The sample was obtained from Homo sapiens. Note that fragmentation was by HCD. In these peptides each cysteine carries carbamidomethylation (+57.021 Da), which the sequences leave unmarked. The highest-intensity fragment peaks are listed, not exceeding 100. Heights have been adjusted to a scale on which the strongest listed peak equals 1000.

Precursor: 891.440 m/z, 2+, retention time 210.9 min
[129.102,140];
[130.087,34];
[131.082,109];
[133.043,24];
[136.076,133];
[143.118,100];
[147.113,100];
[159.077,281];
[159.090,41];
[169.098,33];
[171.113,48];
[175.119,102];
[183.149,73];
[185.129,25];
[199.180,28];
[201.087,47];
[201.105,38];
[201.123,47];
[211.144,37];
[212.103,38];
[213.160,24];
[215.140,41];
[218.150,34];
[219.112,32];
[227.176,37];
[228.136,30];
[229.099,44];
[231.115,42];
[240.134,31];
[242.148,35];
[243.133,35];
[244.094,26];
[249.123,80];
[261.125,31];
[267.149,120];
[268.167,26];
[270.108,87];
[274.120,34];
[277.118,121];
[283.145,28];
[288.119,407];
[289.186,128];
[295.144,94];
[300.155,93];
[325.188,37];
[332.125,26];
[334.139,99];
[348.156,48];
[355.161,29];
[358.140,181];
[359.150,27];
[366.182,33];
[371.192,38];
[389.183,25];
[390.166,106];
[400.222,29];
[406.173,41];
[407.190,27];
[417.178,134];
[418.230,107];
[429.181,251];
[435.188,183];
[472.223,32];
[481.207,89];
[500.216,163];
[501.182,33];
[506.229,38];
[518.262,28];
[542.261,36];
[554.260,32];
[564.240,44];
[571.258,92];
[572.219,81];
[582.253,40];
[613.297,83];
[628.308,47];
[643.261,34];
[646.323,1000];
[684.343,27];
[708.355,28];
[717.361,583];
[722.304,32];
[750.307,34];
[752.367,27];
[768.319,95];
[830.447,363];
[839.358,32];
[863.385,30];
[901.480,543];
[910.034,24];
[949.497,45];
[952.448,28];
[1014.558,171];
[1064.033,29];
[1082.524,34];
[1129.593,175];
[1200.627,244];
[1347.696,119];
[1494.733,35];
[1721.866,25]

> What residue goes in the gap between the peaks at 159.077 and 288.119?
The two peaks differ by 129.042; this matches glutamate (E), residue mass 129.043.

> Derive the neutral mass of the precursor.
1780.865 Da, found by subtracting 1.00728 from the m/z and multiplying the difference by 2.

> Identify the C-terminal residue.
Lysine, symbol K.

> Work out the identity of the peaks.
129.102 y1-18; 130.087 y1-17; 131.082 a2; 147.113 y1; 159.077 b2; 169.098 internal AP; 185.129 internal IA; 201.087 internal AE; 201.105 internal PM-28; 201.123 y2-17; 218.150 y2; 219.112 internal FA; 229.099 internal PM; 249.123 internal EF-28; 267.149 internal FF-28; 270.108 b3-18; 277.118 internal EF; 288.119 b3; 289.186 y3; 295.144 internal FF; 300.155 internal ADI; 332.125 internal MEA; 334.139 internal FAD; 348.156 internal AEF; 366.182 internal FFA; 371.192 internal ADIA; 400.222 y4-18; 407.190 a4; 417.178 b4-18; 418.230 y4; 429.181 internal APME; 435.188 b4; 481.207 internal FFAD; 500.216 internal PMEAA; 554.260 a5; 564.240 b5-18; 582.253 b5; 628.308 y6-18; 646.323 y6; 717.361 y7; 750.307 b7-18; 768.319 b7; 830.447 y8; 901.480 y9; 952.448 b9; 1014.558 y10; 1129.593 y11; 1200.627 y12; 1347.696 y13

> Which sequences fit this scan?
SAEFFADIALAPMEAAK
Confidence: firm